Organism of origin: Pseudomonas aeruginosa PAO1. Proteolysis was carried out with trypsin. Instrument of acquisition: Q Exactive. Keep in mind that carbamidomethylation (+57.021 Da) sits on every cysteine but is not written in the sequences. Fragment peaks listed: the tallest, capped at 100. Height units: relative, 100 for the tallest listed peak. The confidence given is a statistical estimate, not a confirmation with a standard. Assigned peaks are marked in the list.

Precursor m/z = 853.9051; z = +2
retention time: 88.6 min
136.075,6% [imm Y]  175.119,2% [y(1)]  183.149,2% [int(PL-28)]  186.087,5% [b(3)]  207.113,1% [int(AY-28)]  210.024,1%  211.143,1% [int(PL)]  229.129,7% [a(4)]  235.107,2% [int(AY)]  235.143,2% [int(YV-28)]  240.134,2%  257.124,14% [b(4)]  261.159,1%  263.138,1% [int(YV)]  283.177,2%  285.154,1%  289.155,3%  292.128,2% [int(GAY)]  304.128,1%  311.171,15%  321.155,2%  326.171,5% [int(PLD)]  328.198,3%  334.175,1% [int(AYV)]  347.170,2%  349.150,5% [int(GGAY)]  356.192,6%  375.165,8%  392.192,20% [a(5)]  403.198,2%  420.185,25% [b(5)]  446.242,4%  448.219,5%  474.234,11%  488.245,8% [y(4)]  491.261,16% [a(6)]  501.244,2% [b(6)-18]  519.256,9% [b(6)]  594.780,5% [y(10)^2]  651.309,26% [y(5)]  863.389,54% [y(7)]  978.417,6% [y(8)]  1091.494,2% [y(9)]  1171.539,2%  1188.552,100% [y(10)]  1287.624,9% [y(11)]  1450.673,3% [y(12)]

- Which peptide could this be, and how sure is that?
  AGGAYVPLDPDYPSER
Match confidence: 99%
Next best: none

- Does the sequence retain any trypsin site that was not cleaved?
  Zero missed sites.